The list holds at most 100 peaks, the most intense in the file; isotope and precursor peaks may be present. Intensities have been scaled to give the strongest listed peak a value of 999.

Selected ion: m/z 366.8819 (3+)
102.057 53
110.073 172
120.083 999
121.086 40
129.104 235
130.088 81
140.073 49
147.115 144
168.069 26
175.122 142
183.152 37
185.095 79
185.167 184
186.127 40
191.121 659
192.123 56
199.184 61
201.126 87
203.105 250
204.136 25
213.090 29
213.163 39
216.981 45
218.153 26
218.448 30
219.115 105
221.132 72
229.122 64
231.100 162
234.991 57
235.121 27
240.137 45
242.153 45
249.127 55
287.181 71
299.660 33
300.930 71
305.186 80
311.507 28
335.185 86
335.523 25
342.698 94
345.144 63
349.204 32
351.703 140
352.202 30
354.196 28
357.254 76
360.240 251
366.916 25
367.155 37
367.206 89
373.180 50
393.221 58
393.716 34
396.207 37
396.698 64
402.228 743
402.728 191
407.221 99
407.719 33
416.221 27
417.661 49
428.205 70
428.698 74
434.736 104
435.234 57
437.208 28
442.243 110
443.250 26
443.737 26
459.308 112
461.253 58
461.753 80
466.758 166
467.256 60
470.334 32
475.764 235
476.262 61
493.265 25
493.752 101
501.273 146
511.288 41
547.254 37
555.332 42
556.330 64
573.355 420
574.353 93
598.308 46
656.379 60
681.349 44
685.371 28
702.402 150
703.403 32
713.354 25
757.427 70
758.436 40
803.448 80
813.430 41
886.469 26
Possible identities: {"IVETTIHSAK": "90%"}
Monoisotopic mass: 1097.6081 Da
Error: +14.4 ppm
Explained intensity: 17%
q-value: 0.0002
Protein match: DNA alkylation repair protein (RAK27_04515, A0AAW9K033)
Species: Carnobacterium maltaromaticum
Neutral mass: 1097.624 Da
Residues whose order the peaks leave open: none
Explained peaks: 147.115 [y1 +K] | 218.153 [y2 +A] | 305.186 [y3 +S] | 442.243 [y4 +H] | 555.332 [y5 +I] | 656.379 [y6 +T] | 757.427 [y7 +T] | 886.469 [y8 +E] | 443.737 [y8^2] | 493.265 [y9^2 +V] | 213.163 [b2 +IV] | 129.104 [y1-18] | 130.088 [y1-17] | 201.126 [y2-17] | 434.736 [y8-18^2] | 185.167 [a2] | 102.057 [imm(E)] | 110.073 [imm(H)] | 435.234 [y8-18^2 isotope] | 443.250 [y4 isotope] | 758.436 [y7 isotope]

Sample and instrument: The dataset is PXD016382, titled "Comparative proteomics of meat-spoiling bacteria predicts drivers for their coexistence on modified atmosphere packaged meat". Experimental condition: material: bacterial cells; medium: meat simulation medium; time: exponential growth phase. Proteins were cut into peptides with trypsin. Tandem mass spectra were obtained on Q Exactive HF-X by means of HCD fragmentation.